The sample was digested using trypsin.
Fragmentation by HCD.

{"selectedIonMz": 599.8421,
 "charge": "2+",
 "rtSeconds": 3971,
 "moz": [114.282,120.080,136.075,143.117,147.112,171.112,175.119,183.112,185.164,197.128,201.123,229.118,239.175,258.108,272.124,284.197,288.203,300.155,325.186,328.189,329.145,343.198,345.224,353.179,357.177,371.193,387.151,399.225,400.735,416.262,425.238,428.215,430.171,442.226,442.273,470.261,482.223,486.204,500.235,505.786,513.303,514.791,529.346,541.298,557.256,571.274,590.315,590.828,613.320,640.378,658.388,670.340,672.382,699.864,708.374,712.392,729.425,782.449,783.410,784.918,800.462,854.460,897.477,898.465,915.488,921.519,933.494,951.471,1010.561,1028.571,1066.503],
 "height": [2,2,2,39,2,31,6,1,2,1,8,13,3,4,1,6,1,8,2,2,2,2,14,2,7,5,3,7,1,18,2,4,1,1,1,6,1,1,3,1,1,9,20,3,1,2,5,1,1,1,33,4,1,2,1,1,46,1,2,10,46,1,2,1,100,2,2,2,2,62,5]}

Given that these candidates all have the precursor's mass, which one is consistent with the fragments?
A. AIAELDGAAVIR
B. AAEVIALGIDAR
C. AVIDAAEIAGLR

C, which is AVIDAAEIAGLR.

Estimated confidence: 99%
Peak identities: 143.117 a2, 171.112 b2, 175.119 y1, 201.123 int. ID-28, 229.118 int. ID, 258.108 int. DAA, 272.124 int. AAE, 284.197 b3, 288.203 y2, 300.155 int. IDA, 328.189 int. VID, 345.224 y3, 371.193 int. IDAA, 387.151 int. DAAE, 399.225 b4, 400.735 y8^2, 416.262 y4, 470.261 b5, 505.786 y10-18^2, 513.303 a6, 514.791 y10^2, 529.346 y5, 541.298 b6, 640.378 y6-18, 658.388 y6, 670.340 b7, 712.392 y7-17, 729.425 y7, 782.449 y8-18, 800.462 y8, 854.460 b9, 897.477 y9-18, 898.465 y9-17, 915.488 y9, 1010.561 y10-18, 1028.571 y10